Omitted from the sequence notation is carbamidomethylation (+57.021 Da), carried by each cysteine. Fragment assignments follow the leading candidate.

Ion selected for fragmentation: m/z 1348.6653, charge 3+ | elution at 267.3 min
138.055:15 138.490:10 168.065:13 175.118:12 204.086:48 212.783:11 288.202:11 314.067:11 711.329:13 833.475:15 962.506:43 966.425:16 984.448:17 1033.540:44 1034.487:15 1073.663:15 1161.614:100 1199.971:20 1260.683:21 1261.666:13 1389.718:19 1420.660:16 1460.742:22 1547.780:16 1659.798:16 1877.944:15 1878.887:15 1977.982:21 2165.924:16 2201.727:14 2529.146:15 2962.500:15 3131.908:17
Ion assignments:
- 1161.61: y11
- 1033.54: y9
- 962.51: y8
- 1460.74: y14
- 1260.68: y12
- 1389.72: y13
- 984.45: b16 2+
- 1547.78: y15
- 1420.66: b11
- 1877.94: y18
- 833.48: y7
- 175.12: y1
- 288.20: y2
Best hit: EELDKYWSQQIEESTTVVTTQSAEVGAAETTLTELR at M+1 (fairly high)
Share of listed intensity explained: 52%
Source protein: Keratin, type I cytoskeletal 18 (KRT18, P05783)
Protein's organism: Homo sapiens
Residues the ladder does not order: E1-I11, E12-T16, T19-Q21, G26-A27, T30-E34

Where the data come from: Sample source (organism): Homo sapiens. Experimental condition: fraction: 04. Proteolysis: trypsin. The fragments were produced by HCD.